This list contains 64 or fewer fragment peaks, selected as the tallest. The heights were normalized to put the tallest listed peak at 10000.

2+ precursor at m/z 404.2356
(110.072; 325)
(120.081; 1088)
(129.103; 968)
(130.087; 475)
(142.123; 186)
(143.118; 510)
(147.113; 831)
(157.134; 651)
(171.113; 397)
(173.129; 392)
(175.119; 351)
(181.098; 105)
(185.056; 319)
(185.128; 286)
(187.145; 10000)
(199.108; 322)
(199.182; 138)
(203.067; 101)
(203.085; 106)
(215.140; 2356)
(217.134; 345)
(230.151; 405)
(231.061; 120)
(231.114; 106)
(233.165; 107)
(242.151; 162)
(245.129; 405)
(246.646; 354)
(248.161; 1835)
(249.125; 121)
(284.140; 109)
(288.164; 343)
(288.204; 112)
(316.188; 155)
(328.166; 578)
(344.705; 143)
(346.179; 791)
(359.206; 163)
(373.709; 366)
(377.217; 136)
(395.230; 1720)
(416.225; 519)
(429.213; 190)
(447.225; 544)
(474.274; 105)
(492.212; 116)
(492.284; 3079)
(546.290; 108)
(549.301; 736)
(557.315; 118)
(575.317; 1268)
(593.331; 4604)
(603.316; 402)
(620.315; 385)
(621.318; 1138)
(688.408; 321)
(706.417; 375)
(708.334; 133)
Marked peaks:
ion	m/z
Imm-F	120.081
y1-H2O	129.103
y1-NH3	130.087
y1	147.113
int(TP-CO)	171.113
int(TP-H2O)	181.098
a2	187.145
int(TP)	199.108
b2	215.140
int(PF-CO)	217.134
y2-H2O	230.151
int(FT-H2O)	231.114
int(PF)	245.129
y4^2	246.646
y2	248.161
int(FT)	249.125
y5-H2O^2	288.164
b3	316.188
int(TPF-H2O)	328.166
y6-H2O^2	344.705
int(TPF)	346.179
y3-H2O	377.217
y3	395.230
int(TPFT)	447.225
y4-H2O	474.274
y4	492.284
y5-H2O	575.317
y5	593.331
y6-H2O	688.408
y6	706.417
Interpretation: TLTPFTK
Chance of being right: 0.99
Other candidates: nothing close
Modifications: none; Elemental formula: C38H62N8O11; Matched intensity: 80%; Bond coverage: 6 of 6; Measured neutral mass: 806.457 Da; Order not shown by the fragments: none

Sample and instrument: Taxon: Homo sapiens. Fragmentation by HCD.